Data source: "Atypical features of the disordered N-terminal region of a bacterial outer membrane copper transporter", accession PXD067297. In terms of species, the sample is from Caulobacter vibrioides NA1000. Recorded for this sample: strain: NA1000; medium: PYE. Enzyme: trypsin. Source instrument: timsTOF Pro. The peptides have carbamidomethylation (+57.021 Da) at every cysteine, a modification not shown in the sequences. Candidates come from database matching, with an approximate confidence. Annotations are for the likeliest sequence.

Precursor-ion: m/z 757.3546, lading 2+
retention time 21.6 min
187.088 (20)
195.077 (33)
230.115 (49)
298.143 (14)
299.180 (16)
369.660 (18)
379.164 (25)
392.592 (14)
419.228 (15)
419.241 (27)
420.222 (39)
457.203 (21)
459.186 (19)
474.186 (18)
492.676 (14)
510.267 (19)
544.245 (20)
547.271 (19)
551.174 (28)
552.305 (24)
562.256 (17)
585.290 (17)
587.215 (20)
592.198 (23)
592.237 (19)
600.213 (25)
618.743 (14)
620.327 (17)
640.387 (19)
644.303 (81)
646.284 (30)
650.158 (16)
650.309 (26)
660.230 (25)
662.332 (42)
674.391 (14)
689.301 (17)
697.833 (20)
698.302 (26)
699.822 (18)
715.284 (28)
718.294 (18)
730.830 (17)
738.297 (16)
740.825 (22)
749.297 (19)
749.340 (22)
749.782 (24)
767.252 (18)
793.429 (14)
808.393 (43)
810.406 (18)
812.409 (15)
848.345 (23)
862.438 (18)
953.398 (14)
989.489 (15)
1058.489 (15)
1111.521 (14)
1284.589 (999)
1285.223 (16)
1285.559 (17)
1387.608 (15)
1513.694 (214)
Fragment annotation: 419.228: y4, 808.393: y7, 1058.489: y9, 1284.589: y11, 230.115: b2, 644.303: y6-NH3, 697.833: y12-H2O++, 698.302: y12-NH3++, 1513.694: p
Candidate peptides:
1. TQPESYFNQSQGK: 0.90
Modified residues: none; Elemental formula: C65H96N18O24; Mass error: +6.7 ppm; Bond coverage: 4 of 12; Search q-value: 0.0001; From protein: N-acetyl-glucosamine/N-acetyl-chitin oligosaccharide outer membrane transporter nagA (nagA, A0A0H3C6W8); Residues: 723-735; Measured neutral mass: 1512.695 Da; Stretches of unproven order: T1-Q2, P3-E4, S5-Y6, F7-Q9, S10-K13